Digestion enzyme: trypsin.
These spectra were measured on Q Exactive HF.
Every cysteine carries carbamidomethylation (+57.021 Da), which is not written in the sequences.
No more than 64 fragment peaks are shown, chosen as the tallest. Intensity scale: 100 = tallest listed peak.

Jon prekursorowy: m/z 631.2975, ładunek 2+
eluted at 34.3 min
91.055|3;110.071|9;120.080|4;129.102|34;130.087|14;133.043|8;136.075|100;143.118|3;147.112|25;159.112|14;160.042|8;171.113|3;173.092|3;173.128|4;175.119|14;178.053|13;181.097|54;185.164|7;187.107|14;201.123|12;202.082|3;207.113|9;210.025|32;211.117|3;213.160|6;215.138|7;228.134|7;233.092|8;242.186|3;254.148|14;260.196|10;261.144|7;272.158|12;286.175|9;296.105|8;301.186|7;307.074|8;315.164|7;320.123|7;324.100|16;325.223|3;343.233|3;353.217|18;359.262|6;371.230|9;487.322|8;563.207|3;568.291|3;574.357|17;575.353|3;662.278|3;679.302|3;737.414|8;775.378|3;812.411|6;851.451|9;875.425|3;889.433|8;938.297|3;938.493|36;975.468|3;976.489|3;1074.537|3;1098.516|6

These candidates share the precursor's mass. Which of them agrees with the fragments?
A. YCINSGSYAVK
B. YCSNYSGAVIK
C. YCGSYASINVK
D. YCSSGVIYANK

Choice B, YCSNYSGAVIK.

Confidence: almost certain
Assigned peaks: 129.102: y1-H2O, 130.087: y1-NH3, 133.043: immonium C(cam), 136.075: immonium Y, 147.112: y1, 228.134: int GAV, 242.186: y2-H2O, 260.196: y2, 296.105: a2, 315.164: int SGAV, 324.100: b2, 359.262: y3, 487.322: y5, 574.357: y6, 737.414: y7, 851.451: y8, 938.493: y9, 1098.516: y10